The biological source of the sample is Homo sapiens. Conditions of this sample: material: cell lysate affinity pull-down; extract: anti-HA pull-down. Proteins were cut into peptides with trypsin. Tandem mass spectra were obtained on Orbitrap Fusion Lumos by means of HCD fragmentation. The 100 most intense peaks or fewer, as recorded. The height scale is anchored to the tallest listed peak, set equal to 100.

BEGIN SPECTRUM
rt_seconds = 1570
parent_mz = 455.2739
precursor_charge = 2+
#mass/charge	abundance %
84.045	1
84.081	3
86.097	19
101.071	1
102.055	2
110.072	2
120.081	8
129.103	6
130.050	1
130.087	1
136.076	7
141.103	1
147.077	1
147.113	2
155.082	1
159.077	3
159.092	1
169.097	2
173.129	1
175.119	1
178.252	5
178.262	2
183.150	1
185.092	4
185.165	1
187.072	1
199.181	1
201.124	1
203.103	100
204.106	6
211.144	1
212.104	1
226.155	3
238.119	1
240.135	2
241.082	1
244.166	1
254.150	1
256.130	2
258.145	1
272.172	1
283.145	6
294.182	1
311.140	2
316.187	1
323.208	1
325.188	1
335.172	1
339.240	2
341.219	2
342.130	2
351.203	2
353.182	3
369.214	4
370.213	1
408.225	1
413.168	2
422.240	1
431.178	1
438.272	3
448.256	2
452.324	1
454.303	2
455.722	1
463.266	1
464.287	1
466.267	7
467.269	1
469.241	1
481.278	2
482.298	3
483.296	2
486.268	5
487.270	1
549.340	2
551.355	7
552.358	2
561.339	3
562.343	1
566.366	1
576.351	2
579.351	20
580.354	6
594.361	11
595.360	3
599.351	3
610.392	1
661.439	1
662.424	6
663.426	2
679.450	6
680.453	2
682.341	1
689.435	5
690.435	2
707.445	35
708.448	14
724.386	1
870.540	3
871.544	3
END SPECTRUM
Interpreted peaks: 203.103 = y2 | 707.445 = b7 | 579.351 = int(PPGTLL) | 86.097 = immonium L/I | 708.448 = b7 13C | 594.361 = b6 | 466.267 = int(PPGTL) | 580.354 = int(PPGTLL) 13C | 204.106 = y2 13C | 679.450 = a7 | 689.435 = b7-18 | 185.092 = y2-18 | 369.214 = int(PGTL) | 482.298 = int(PGTLL) | 159.077 = int(GT) | 595.360 = b6 13C | 226.155 = b2 | 84.081 = immonium K-17 | 353.182 = int(PPGT) | 680.453 = a7 13C | 256.130 = int(PGT) | 481.278 = b5 | 690.435 = b7-18 13C | 483.296 = int(PGTLL) 13C | 576.351 = b6-18 | 316.187 = y3 | 467.269 = int(PPGTL) 13C | 238.119 = int(PGT-18) | 566.366 = a6 | 463.266 = b5-18 | 323.208 = b3 | 211.144 = int(LP) | 155.082 = int(PG) | 183.150 = int(LP-28)
What it could be:
* KPPGTLLPS: probable
Explained intensity: 68%
Bond coverage: 5 of 8
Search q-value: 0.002
Species: Homo sapiens
Residues whose order the peaks leave open: K1-P2, G4-T5, P8-S9